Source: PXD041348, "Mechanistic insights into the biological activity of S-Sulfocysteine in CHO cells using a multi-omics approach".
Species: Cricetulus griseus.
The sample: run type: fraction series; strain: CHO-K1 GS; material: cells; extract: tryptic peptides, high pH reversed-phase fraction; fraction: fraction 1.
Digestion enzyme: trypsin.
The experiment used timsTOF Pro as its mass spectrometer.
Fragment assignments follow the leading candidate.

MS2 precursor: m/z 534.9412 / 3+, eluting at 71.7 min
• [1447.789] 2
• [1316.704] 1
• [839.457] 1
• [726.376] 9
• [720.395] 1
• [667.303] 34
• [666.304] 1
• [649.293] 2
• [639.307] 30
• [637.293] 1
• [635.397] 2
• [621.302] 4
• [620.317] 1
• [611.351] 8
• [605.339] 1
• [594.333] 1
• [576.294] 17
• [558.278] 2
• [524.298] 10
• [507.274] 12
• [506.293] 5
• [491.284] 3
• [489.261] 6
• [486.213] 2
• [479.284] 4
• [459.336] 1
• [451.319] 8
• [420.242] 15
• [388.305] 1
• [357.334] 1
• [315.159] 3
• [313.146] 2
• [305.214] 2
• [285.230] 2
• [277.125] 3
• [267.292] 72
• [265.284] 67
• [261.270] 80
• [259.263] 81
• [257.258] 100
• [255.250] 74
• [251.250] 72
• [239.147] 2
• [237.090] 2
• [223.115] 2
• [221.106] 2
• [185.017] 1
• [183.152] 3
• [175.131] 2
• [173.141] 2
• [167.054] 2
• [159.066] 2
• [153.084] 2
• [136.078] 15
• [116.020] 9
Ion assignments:
451.319,y(1) +K[TMTpro]
611.351,y(2) +C[Carbamidomethyl]
726.376,y(3) +D
839.457,y(4) +L
420.242,b(1) +[TMTpro]-D
507.274,b(2) +S
667.303,b(3) +C[Carbamidomethyl]
489.261,b(2)-H2O
649.293,b(3)-H2O
479.284,a(2)
639.307,a(3)
305.214,whole tag
ID: [TMTpro]-DSC[Carbamidomethyl]PLDC[Carbamidomethyl]K[TMTpro] (confidence 99%)
Mods: a TMTpro tag on the N-terminus, carbamidomethylation on C3, carbamidomethylation on C7 and a TMTpro tag on K8
Calculated monoisotopic mass: 1601.8039 Da
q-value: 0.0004
Observed mass: 1601.802 Da
Residues whose order the peaks leave open: none